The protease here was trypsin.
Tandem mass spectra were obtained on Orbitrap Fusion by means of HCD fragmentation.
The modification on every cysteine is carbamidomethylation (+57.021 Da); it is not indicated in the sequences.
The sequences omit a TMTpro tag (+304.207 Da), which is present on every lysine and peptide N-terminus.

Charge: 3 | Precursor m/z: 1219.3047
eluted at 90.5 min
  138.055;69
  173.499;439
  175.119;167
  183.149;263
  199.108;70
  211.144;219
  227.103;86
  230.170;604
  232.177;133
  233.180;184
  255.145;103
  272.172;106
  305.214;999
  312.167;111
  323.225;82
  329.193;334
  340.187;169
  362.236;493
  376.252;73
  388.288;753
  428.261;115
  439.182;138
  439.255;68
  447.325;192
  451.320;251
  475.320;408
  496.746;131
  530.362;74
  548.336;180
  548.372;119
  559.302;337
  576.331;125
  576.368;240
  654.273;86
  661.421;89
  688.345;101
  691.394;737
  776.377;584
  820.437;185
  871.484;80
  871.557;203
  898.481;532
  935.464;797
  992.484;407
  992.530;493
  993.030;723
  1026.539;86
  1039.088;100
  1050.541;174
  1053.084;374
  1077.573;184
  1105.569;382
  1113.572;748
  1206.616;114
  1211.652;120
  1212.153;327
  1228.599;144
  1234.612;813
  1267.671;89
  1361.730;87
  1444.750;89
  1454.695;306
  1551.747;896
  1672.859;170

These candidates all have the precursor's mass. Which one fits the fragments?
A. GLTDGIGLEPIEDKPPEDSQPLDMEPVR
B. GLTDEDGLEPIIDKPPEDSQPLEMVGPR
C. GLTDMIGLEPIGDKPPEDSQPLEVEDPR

Option B: GLTDEDGLEPIIDKPPEDSQPLEMVGPR. Matches among the b and y ions: 5 for A, 27 for B and 7 for C.

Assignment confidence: 0.99
Annotated peaks: 175.119: y1, 272.172: y2, 329.193: y3, 428.261: y4, 559.302: y5, 688.345: y6, 898.481: y8, 1026.539: y9, 1113.572: y10, 1228.599: y11, 1454.695: y13, 1551.747: y14, 776.377: y14²⁺, 992.530: y15²⁺, 1211.652: y19²⁺, 362.236: b1, 475.320: b2, 576.368: b3, 691.394: b4, 820.437: b5, 935.464: b6, 992.484: b7, 1105.569: b8, 1234.612: b9, 1444.750: b11, 1672.859: b13, 1053.084: b14²⁺, 255.145: y2-NH3, 312.167: y3-NH3, 1267.671: y20-NH3²⁺, 447.325: a2, 548.372: a3, 1077.573: a8, 1206.616: a9, 183.149: internal-PI-CO, 199.108: internal-EP-CO, 211.144: internal-PI, 227.103: internal-EP, 340.187: internal-LEP, 439.182: internal-PPED, 439.255: internal-PIID, 530.362: internal-KP, 548.336: internal-DK, 654.273: internal-PPEDSQ, 661.421: internal-IDK, 871.557: internal-PIIDK, 305.214: tag ion, 993.030: y15²⁺+i, 1212.153: y19²⁺+i